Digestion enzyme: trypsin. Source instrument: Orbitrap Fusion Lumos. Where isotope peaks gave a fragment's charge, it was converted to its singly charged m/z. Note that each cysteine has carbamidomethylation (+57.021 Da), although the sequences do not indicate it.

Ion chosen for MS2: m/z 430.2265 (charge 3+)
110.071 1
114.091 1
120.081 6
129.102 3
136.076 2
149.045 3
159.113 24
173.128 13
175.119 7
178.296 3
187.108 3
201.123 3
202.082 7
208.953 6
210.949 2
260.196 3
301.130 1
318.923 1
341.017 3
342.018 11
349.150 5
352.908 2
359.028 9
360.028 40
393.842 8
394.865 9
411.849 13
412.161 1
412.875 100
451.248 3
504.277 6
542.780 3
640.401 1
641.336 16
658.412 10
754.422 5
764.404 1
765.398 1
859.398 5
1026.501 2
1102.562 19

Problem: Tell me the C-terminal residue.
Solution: Arginine [R].

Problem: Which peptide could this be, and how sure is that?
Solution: SVSNFLHSLER (0.99)

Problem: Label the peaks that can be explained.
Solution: 175.12 y_1+, 504.28 y_4+, 641.34 y_5+, 754.42 y_6+, 451.25 y_7++, 1102.56 y_9+, 187.11 b_2+, 542.78 y_9-H2O++, 159.11 a_2+, 349.15 int. SNF, 110.07 immonium H, 120.08 immonium F

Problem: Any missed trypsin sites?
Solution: Missed sites: 0.

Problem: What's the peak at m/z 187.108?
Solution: mz=187.108; ion=b_2+; description=the first 2 residues (SV), charge 1+

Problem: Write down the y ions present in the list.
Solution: y1, y4, y5, y6, y7 and y9.